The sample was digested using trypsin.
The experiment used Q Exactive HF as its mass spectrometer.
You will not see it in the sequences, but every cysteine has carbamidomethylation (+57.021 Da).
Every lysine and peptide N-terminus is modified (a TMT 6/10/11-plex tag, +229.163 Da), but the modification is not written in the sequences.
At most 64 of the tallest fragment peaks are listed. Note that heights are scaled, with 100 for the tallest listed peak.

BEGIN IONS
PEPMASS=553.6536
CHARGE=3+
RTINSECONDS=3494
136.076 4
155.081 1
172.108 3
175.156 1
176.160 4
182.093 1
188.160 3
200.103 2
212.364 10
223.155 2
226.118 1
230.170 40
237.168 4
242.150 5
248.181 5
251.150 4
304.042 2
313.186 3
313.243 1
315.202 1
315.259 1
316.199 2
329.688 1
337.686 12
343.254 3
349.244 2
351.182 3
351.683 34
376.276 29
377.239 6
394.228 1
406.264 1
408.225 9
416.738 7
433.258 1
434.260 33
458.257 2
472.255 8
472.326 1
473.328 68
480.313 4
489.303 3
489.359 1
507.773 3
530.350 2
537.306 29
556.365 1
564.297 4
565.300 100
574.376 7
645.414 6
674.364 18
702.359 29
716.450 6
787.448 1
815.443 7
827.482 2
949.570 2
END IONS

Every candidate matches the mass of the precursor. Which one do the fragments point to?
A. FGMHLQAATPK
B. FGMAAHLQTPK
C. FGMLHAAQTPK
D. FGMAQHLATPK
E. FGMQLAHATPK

Pick A, FGMHLQAATPK. Number of matched b and y ions: 15 for A, 7 for B, 9 for C, 9 for D and 9 for E.

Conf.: very strong, 99%
Fragment ions: {"internal QA-CO": 172.11, "internal QA": 200.10, "internal HL-CO": 223.16, "intact tag": 230.17, "y(2)^2+": 237.17, "internal LQ": 242.15, "internal HL": 251.15, "internal LQA": 313.19, "a(1)": 349.24, "b(4)^2+": 351.68, "y(1)": 376.28, "b(1)": 377.24, "a(2)": 406.26, "b(5)^2+": 408.23, "b(2)": 434.26, "b(6)^2+": 472.26, "y(2)": 473.33, "b(7)^2+": 507.77, "a(3)": 537.31, "y(3)-H2O": 556.37, "b(3)": 565.30, "y(3)": 574.38, "y(4)": 645.41, "a(4)": 674.36, "b(4)": 702.36, "y(5)": 716.45, "a(5)": 787.45, "b(5)": 815.44, "y(6)-NH3": 827.48}